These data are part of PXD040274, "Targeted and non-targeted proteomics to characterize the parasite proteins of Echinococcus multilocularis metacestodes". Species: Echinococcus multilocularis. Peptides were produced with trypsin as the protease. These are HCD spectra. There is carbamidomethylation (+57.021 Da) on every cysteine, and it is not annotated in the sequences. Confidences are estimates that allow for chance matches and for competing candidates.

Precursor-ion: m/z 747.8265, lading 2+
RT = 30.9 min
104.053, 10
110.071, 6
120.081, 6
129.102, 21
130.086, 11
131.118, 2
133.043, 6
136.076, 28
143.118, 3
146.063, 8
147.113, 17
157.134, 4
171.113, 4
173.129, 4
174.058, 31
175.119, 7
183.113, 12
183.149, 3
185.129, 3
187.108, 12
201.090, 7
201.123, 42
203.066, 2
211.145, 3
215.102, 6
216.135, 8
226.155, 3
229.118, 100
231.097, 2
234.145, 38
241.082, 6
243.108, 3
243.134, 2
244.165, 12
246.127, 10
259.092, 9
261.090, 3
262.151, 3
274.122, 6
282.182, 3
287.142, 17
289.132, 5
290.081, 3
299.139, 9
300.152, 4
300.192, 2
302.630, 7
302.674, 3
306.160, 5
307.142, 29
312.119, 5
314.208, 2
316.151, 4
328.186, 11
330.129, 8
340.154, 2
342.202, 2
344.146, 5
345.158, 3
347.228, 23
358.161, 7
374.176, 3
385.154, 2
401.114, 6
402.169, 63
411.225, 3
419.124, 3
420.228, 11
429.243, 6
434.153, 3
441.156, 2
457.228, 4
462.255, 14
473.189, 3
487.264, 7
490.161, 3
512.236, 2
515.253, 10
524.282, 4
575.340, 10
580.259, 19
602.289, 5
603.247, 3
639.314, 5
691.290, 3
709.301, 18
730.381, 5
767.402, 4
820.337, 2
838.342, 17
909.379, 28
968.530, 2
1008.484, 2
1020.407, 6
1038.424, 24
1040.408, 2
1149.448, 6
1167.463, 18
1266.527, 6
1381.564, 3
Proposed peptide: LDVEEAEECLCK (secure)
PTMs: only the fixed ones
Chemical formula: C60H99N15O25S2
Calculated monoisotopic mass: 1493.6378 Da
Matched intensity: 47%
Cleavages seen: 11 of 11
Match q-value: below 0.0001
Protein: 26S proteasome non ATPase regulatory subunit 12 (EmuJ_000421800, A0A068Y1P4)
Location: 371-382
Species: Echinococcus multilocularis
What each peak is:
229.118  b2
201.123  a2
307.142  y2
909.379  y7
1038.424  y8
129.102  y1-H2O
580.259  y4
1167.463  y9
709.301  y5
147.113  y1
838.342  y6
420.228  y3
130.086  y1-NH3
328.186  b3
330.129  internal-EEA
358.161  internal-VEE
1020.407  y8-H2O
1149.448  y9-H2O
401.114  internal-EEC-H2O
1266.527  y10
133.043  immonium C(cam)
344.146  internal-DVE
312.119  internal-EEA-H2O
289.132  y2-H2O
457.228  b4
419.124  internal-EEC
490.161  internal-AEEC
691.290  y11²⁺
1381.564  y11
473.189  internal-DVEE
434.153  internal-CLC
820.337  y6-H2O
300.192  a3